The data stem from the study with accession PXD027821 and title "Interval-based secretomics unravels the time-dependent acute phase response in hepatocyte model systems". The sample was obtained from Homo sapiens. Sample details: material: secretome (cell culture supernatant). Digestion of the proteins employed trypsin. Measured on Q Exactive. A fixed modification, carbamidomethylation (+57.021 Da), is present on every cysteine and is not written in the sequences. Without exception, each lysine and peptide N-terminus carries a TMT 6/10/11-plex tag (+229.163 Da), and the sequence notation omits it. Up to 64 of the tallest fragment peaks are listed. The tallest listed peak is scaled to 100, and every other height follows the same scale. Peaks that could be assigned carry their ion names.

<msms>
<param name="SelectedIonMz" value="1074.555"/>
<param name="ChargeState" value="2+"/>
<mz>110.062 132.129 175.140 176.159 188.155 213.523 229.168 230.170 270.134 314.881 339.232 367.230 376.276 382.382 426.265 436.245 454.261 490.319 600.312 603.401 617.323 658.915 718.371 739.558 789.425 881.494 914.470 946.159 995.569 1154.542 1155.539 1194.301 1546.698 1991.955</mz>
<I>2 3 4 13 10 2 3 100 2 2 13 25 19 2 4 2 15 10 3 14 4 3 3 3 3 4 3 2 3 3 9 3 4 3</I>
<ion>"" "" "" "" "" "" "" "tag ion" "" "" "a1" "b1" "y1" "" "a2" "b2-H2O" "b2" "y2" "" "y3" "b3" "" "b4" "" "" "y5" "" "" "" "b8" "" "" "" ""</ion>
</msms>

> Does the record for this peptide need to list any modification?
No, none to report.

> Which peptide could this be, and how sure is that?
  HSYTASYDIYDLNK (very high)

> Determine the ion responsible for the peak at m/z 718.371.
That peak, m/z 718.371, is b4: the first 4 residues (HSYT), charge 1+.